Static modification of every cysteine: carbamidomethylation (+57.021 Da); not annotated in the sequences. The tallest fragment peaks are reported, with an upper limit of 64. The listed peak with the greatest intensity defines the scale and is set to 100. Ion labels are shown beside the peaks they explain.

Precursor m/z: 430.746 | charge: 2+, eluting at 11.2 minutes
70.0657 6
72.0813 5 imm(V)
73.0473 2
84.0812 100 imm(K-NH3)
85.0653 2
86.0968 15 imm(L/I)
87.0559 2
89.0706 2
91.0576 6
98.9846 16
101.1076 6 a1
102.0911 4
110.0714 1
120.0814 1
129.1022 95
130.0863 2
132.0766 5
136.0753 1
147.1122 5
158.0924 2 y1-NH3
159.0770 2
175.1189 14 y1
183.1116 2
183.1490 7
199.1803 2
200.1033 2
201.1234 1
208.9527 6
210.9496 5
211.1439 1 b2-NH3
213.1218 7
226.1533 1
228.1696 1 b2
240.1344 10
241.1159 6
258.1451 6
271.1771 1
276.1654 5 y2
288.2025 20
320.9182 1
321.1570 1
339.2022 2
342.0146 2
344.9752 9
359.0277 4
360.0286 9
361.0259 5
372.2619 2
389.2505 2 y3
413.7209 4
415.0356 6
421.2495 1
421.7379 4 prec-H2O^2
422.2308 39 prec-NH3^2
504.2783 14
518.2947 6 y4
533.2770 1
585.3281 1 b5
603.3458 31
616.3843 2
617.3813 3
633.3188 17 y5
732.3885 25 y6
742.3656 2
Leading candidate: KVDEITR (95%)
Molecular formula: C36H65N11O13; Theoretical neutral mass: 859.4763 Da; Explained intensity: 43%; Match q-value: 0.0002; Precursor neutral mass: 859.477 Da; Residues whose order the peaks leave open: none

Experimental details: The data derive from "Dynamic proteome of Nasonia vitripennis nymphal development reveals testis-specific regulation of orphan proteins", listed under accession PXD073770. Species sampled: Nasonia vitripennis. Enzyme used for proteolysis: trypsin. Run on Q Exactive HF.